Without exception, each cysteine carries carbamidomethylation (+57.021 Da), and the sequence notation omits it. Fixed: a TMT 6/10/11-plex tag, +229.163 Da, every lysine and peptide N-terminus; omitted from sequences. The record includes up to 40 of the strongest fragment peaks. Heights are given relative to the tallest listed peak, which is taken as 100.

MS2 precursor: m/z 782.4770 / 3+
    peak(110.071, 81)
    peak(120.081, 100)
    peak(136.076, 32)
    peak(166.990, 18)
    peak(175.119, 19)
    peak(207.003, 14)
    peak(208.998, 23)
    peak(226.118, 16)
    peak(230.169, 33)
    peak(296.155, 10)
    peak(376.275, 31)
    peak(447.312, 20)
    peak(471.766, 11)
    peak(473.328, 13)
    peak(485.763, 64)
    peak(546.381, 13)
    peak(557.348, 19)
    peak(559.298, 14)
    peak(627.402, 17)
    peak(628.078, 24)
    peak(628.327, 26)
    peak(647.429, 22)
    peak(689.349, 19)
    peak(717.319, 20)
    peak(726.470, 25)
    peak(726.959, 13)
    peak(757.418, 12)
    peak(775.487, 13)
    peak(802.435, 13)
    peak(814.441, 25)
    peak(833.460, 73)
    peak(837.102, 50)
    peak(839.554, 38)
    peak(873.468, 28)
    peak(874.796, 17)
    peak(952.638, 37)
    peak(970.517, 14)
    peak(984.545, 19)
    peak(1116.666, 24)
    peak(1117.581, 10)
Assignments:
175.119	y1 +R
757.418	y7
814.441	y8 +G
984.545	y10 +GI
627.402	b4
726.470	b5 +V
839.554	b6 +L
952.638	b7 +L
230.169	cleaved tag
Best candidate: IGNLVLLPGAALGIGLTPEAAR
Conf.: highly likely
Mods: only the fixed ones
Chemical formula: C104[13C]4H186N27[15N]O29
Theoretical neutral mass: 2344.4045 Da
Precursor mass error: +2.0 ppm
Bonds covered: 8 of 21
Source protein: FGGY carbohydrate kinase domain-containing protein (Fggy, A2AJL3)
Residues the ladder does not order: I1-L4, P8-L12, G13-I14, L16-A21
Likely interfering peptide: VLDFEHFLPMLQTVAK/3 at m/z 782.78, with y1 376.275, y2 447.312, y3 546.381, b3 557.348, y4 647.429, y5 775.487, b5 833.460, b6 970.517, y8 1116.666, b7 1117.581

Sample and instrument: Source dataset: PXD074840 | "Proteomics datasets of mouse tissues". Species: Mus musculus. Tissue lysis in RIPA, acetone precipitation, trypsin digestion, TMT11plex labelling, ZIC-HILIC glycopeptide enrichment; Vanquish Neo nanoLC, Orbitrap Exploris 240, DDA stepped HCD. Recorded for this sample: strain: C57BL/6N; sex: male and female mixed in TMT set. Digestion of the proteins employed trypsin. Acquisition: HCD on Orbitrap Exploris 240.